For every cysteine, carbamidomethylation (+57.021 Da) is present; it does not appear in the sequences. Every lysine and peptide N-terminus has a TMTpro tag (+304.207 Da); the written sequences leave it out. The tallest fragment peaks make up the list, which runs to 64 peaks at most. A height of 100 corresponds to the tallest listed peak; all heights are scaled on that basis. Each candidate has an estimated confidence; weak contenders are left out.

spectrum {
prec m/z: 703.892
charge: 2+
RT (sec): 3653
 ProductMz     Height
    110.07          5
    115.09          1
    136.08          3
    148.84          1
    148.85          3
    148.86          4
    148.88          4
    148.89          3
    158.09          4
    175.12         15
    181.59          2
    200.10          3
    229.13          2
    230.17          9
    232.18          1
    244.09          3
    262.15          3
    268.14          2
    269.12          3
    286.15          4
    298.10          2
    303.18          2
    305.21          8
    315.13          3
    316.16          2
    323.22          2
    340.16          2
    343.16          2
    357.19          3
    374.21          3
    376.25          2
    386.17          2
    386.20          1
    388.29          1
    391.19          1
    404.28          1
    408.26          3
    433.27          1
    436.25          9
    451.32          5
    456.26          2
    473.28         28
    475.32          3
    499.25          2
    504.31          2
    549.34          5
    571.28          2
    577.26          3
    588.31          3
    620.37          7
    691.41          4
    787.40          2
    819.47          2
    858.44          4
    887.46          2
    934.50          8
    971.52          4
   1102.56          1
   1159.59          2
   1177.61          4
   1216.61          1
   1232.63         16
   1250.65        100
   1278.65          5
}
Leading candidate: MLAAQDVAQR [almost certain, 99%]
Mods: only the fixed ones | Formula: C53[13C]7H104N16[15N]2O18S | Calculated monoisotopic mass: 1405.7672 Da | Backbone bonds with an ion: 9 of 9 | Protein: Small ribosomal subunit protein uS11 (Rps14, P62264) | Protein positions: 75-84 | Organism: Mus musculus | Termini: one end was not made by the enzyme | Residues the ladder does not order: none
Annotated peaks: y4 = 473.28; y1 = 175.12; b1 = 436.25; whole tag = 305.21; b6 = 934.50; b3 = 620.37; b2 = 549.34; y1-NH3 = 158.09; y2-NH3 = 286.15; y8 = 858.44; b4 = 691.41; y9 = 971.52; y3 = 374.21; internal-AQD = 315.13; y5 = 588.31; y3-NH3 = 357.19; a1 = 408.26; internal-AAQD = 386.17; y7 = 787.40; y2 = 303.18; y5-NH3 = 571.28; internal-QDV = 343.16; y4-NH3 = 456.26; b5 = 819.47

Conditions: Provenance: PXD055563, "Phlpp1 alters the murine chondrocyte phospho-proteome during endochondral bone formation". Sample origin: Mus musculus. Conditions of this sample: material: chondrocytes; extract: total protein (unenriched); fraction: 05. Digestion protease: trypsin. Instrument for these spectra: Orbitrap Fusion Lumos.